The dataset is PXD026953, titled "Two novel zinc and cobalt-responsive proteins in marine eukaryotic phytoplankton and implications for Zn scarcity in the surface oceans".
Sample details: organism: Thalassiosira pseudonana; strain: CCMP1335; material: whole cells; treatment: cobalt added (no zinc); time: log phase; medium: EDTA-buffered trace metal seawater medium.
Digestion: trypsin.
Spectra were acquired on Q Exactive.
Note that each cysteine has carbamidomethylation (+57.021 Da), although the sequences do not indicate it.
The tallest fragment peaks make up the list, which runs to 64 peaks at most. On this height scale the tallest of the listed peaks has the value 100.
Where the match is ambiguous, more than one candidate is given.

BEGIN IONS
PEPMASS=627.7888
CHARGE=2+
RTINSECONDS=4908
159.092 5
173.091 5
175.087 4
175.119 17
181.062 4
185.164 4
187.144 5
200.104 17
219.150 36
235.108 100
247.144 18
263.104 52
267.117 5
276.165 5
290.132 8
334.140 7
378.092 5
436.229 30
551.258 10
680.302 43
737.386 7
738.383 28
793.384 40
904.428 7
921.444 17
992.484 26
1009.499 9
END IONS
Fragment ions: y1 (175.119) | internal AQ (200.104) | a2 (235.108) | b2 (263.104) | b3 (334.140) | y3 (436.229) | y4 (551.258) | y5 (680.302) | y6 (793.384) | y7 (921.444) | y8 (992.484)
Putative peptide: DFAQLEDFNR
Probability correct: 99%
PTMs: none
Calculated monoisotopic mass: 1253.5677 Da
Precursor error: -3.7 ppm
Explained intensity: 70%
Bond coverage: 7 of 9
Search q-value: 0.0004
Neutral mass: 1253.563 Da